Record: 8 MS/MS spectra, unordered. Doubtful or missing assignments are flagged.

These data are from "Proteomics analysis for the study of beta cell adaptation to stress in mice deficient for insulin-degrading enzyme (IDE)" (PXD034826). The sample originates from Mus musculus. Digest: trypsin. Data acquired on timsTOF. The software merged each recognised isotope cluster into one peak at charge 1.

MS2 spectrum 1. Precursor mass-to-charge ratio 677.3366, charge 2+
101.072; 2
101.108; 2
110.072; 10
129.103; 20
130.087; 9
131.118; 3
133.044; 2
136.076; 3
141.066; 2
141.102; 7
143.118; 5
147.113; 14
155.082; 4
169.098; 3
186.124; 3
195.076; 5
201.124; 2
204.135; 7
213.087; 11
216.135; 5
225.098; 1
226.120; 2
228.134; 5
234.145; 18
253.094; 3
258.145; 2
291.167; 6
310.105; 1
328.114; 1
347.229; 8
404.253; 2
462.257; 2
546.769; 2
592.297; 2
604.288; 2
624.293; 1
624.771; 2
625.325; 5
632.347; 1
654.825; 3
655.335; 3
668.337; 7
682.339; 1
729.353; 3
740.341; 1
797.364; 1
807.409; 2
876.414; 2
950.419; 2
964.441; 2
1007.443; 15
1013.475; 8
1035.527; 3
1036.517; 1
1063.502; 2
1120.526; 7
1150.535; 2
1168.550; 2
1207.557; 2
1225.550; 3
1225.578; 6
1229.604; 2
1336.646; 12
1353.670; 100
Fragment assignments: y1 147.113, y2 234.145, y3 347.229, y4 462.257, y5 625.325, y6 740.341, y10 1168.550, b1 186.124, b6 729.353, b8 1007.443, b9 1120.526, b10 1207.557, b10²⁺ 604.288, y1-H2O 129.103, y1-NH3 130.087, y2-H2O 216.135, y10-H2O 1150.535, b2-NH3 226.120, precursor-H2O²⁺ 668.337, precursor 1353.670, Imm-K 101.108, Imm-Y 136.076
Putative IDs:
  [+57.0215]-KGNKEDYDLSK | 20%
  KGNK[+57.0215]EDYDLSK | 20%
  KGNKED[+57.0215]YDLSK | 15%
  KGNKE[+57.0215]DYDLSK | 15%
  other | 30%
Observed mass: 1352.659 Da

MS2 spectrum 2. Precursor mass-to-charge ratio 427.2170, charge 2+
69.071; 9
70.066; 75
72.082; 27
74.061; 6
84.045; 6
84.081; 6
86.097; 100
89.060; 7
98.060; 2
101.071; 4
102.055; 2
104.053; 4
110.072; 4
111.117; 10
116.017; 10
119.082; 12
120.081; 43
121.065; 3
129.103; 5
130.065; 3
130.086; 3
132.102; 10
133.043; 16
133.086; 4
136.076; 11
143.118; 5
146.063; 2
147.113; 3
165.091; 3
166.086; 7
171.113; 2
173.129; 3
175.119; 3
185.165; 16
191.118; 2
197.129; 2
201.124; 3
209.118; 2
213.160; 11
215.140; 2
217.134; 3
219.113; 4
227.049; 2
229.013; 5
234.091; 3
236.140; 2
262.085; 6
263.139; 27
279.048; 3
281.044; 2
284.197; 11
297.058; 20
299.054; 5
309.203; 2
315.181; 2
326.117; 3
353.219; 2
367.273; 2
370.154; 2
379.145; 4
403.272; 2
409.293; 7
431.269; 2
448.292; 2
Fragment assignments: y1 166.086, y2 263.139, b2 213.160, b3 284.197, b4 431.269, a2 185.165, a4 403.272, int. VA-CO 143.118, int. VA 171.113, int. AF-CO 191.118, int. AF 219.113, int. AFC[+57.0215] 379.145, Imm-P 70.066, Imm-V 72.082, Imm-L/I 86.097, Imm-F 120.081, Imm-C(cam) 133.043
Putative IDs:
  LVAFC[+57.0215]PF | 45%
  other | 55%
Observed mass: 852.419 Da

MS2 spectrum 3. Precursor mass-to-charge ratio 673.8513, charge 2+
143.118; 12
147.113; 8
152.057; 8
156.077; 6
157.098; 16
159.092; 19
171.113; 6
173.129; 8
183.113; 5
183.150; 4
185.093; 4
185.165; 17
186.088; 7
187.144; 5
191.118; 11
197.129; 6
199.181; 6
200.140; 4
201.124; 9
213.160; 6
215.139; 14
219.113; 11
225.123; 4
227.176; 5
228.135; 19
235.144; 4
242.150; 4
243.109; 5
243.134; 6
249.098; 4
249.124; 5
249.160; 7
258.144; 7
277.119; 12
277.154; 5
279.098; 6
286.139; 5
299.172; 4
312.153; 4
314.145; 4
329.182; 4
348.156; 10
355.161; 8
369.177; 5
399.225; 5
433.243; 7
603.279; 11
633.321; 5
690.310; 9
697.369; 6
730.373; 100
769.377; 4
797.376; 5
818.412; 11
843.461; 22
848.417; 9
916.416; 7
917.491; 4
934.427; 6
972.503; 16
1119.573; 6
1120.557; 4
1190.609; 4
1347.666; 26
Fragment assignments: y1 147.113, y4 433.243, y6 633.321, y7 730.373, y8 843.461, y9 972.503, y10 1119.573, y11 1190.609, b2 157.098, b3 228.135, a3 200.140, int. AFE 348.156, int. PAEA 369.177
Putative IDs:
  GVAFELPAEAQSK | 99%
Elemental formula: C60H95N15O20
Cleavages seen: 8 of 12
Source protein: Pyruvate dehydrogenase E1 component subunit beta, mitochondrial (Pdhb, Q9D051)
Observed mass: 1345.688 Da
Cleavage: one end was not made by the enzyme

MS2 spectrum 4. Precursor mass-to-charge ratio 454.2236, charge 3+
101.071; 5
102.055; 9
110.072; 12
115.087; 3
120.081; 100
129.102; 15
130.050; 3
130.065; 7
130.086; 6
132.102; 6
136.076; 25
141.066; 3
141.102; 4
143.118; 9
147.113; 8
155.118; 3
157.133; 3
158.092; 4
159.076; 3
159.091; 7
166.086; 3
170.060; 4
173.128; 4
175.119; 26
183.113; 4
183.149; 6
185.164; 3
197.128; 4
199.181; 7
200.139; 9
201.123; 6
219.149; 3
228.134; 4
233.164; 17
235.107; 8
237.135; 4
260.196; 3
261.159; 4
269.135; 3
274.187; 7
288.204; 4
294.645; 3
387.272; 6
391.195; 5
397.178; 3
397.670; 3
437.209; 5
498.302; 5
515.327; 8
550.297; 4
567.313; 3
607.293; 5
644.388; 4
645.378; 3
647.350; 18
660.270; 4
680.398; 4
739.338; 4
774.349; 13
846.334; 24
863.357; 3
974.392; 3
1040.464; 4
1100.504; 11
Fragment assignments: y1 175.119, y2 274.187, y3 387.272, y4 515.327, y6 739.338, y9 1100.504, y10²⁺ 607.293, b2 261.159, b7 846.334, b8 974.392, y1-NH3 158.092, y4-NH3 498.302, a2 233.164, Imm-Q 101.071, Imm-F 120.081
Putative IDs:
  FLFVDADQIVR with a calcium ion in place of two protons (+37.947 Da) (unlocalised) | 90%
Source protein: UDP-glucose:glycoprotein glucosyltransferase 1 (Uggt1, Q6P5E4)
Observed mass: 1359.649 Da

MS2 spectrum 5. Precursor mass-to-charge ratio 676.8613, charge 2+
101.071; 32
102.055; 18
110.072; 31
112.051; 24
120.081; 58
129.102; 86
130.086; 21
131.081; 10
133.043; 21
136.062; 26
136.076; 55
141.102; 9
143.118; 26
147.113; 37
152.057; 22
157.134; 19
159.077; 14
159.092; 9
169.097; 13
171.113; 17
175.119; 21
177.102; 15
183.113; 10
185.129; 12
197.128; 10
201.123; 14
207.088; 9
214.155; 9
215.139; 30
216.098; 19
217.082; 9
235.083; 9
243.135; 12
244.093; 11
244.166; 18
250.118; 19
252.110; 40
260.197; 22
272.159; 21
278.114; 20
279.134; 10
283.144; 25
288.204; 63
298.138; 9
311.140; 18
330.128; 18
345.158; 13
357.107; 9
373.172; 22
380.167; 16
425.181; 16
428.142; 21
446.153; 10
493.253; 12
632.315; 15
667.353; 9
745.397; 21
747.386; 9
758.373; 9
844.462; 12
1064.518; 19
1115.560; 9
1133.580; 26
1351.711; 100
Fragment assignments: y1 147.113, y2 260.197, y7 747.386, b2 252.110, b3 380.167, b4 493.253, y1-H2O 129.102, y1-NH3 130.086, Imm-Q 101.071, Imm-H 110.072
Putative IDs:
  [+57.0215]-GHQLLSADVDIK | 30%
  GH[+57.0215]QLLSADVDIK | 10%
  other | 60%
Observed mass: 1351.708 Da

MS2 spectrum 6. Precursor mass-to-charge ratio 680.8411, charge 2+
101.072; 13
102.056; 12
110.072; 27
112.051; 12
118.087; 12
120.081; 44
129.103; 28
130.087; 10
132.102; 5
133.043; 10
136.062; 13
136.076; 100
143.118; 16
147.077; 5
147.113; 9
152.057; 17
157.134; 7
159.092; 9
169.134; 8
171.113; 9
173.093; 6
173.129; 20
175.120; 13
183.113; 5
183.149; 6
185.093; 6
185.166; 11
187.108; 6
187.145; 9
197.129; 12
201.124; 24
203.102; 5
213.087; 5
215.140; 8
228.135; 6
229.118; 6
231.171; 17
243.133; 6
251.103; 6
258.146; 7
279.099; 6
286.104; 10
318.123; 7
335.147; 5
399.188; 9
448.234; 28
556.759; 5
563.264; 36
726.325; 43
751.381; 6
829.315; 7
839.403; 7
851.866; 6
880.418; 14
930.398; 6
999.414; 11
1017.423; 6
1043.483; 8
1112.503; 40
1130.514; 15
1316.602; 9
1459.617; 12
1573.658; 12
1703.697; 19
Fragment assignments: y1 118.087, y2 231.171, b2 171.113, b7 751.381, b8 880.418, b9 1043.483, b10 1130.514, b10-H2O 1112.503, b10-H2O²⁺ 556.759, a2 143.118, Imm-E 102.056, Imm-H 110.072, Imm-Y 136.076
Putative IDs:
  IGITNHDEYSLV | 99%
Elemental formula: C60H93N15O21
Cleavages seen: 6 of 11
Source protein: Talin-1 (Tln1, P26039)
Observed mass: 1359.668 Da
Cleavage: one end was not made by the enzyme

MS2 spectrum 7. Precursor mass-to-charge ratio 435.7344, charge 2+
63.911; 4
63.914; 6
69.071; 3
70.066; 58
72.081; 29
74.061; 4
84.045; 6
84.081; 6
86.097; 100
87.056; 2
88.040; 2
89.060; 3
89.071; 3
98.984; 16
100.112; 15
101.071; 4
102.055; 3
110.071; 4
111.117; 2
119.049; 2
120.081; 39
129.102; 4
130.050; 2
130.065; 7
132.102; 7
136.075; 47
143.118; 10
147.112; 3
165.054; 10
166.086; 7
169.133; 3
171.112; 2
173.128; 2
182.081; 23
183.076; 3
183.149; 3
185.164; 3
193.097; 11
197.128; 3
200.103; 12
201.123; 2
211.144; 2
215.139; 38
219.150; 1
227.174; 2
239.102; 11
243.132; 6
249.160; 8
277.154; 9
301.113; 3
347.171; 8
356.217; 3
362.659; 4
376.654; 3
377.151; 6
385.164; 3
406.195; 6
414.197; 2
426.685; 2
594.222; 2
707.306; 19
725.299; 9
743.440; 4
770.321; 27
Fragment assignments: -
Putative IDs: no reliable match
Observed mass: 869.454 Da

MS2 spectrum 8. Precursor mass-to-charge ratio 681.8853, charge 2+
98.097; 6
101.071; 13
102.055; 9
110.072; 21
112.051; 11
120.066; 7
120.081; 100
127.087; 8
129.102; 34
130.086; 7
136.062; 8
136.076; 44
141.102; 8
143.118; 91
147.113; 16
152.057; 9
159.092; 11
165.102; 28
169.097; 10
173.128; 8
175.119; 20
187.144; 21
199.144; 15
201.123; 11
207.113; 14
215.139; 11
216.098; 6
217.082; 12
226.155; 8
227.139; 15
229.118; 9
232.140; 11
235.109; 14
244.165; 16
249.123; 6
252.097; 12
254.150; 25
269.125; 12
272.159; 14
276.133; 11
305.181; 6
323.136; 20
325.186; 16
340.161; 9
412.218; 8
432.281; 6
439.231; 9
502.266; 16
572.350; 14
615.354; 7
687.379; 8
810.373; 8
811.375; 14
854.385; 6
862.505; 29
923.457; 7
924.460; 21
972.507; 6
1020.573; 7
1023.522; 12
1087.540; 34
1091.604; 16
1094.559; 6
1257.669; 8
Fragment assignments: y1 147.113, y4 432.281, y8 862.505, y10 1020.573, y11 1091.604, b2 272.159, y1-H2O 129.102, y1-NH3 130.086, b2-H2O 254.150, b3-H2O 325.186, b4-H2O 412.218, a1 143.118, a2 244.165, int. PGYLA 502.266, int. PGYLAI 615.354, Imm-Y 136.076
Putative IDs:
  [+57.0215]-LTASAPGYLAITK | 35%
  other | 65%
Observed mass: 1361.756 Da